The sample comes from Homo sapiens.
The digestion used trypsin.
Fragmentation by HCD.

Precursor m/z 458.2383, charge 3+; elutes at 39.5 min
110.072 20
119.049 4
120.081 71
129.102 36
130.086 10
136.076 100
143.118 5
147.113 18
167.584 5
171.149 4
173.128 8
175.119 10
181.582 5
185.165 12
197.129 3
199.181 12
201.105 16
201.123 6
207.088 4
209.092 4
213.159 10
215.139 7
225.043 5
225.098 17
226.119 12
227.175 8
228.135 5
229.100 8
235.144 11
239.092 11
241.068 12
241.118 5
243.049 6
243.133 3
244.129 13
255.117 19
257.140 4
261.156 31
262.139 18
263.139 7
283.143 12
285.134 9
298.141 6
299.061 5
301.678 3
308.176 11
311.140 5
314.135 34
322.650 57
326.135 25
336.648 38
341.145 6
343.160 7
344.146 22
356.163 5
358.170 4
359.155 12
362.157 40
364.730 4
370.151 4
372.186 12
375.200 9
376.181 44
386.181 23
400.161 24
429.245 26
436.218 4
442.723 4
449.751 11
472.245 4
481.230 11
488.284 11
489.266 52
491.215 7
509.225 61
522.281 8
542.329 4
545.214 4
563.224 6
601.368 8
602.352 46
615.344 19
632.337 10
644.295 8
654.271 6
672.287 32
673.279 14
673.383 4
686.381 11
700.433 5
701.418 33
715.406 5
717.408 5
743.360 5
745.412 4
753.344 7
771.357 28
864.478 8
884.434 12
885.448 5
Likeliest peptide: HSHFYVIINN[Deamidated]K
Conf.: leaning, 75%
Lower-ranked matches: HSHFYVIIN[Deamidated]NK (doubtful, 25%)
The peaks do not settle the modification site.
Organism: Homo sapiens
Measured neutral mass: 1371.693 Da
Interpreted peaks (first sequence):
* 136.076 = immonium Y
* 120.081 = immonium F
* 509.225 = b4
* 489.266 = y4
* 602.352 = y5
* 376.181 = y3
* 362.157 = b3
* 336.648 = b5++
* 129.102 = y1-H2O
* 701.418 = y6
* 672.287 = b5
* 771.357 = b6
* 386.181 = b6++
* 344.146 = b3-H2O
* 110.072 = immonium H
* 255.117 = b4++
* 262.139 = y2
* 147.113 = y1
* 225.098 = b2
* 244.129 = y2-H2O
* 884.434 = b7
* 359.155 = y3-NH3
* 199.181 = internal-II-CO
* 283.143 = internal-FY-CO
* 185.165 = internal-VI-CO
* 235.144 = internal-YV-CO
* 481.230 = a4
* 130.086 = y1-NH3
* 213.159 = internal-VI
* 285.134 = internal-HF
* 864.478 = y7
* 644.295 = a5
* 227.175 = internal-II
* 343.160 = internal-INN[Deamidated]
* 263.139 = internal-YV
* 753.344 = b6-H2O
* 491.215 = b4-H2O
* 654.271 = b5-H2O
* 743.360 = a6
* 311.140 = internal-FY
* 181.582 = b3++
* 228.135 = internal-IN
* 442.723 = b7++
* 257.140 = internal-HF-CO
* 358.170 = y3-H2O
* 207.088 = b2-H2O
* 301.678 = y5++